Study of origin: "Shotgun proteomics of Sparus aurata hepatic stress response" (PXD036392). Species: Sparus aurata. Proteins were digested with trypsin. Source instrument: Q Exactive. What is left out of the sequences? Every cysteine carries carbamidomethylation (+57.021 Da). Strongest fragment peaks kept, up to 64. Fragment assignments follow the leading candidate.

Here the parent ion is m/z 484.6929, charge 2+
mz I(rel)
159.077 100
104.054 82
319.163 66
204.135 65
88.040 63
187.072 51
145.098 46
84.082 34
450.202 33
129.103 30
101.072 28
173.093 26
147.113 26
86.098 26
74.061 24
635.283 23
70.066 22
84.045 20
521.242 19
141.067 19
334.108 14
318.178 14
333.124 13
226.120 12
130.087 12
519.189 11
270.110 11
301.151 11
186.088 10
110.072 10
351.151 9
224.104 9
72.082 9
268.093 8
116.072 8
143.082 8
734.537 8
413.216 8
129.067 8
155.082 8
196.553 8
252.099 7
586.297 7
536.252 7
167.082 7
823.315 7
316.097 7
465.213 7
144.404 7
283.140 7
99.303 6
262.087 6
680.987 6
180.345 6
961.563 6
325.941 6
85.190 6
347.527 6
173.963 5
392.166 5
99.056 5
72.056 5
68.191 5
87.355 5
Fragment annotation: imm(K-NH3) = 84.082, a1 = 88.040, imm(M) = 104.054, y1-H2O = 129.103, y1-NH3 = 130.087, y1 = 147.113, a2 = 159.077, int. NA = 186.088, b2 = 187.072, y2 = 204.135, int. M[+15.9949]N = 262.087, b3-CH4SO = 270.110, y3-H2O = 301.151, b3-H2O = 316.097, y3 = 319.163, int. AM[+15.9949]N = 333.124, b3 = 334.108, y4 = 450.202, b5 = 519.189, y5 = 521.242, y6 = 635.283
Candidate sequences: {"DAM[+15.9949]NAMN[+0.9840]GK": "98%"}
Calculated mass: 967.3739 Da; Precursor mass error: -2.8 ppm; Matched intensity: 60%; Protein match: Cold inducible RNA binding protein a (cirbpa, A0A671WTP3); Species: Sparus aurata; Order not shown by the fragments: D1-A2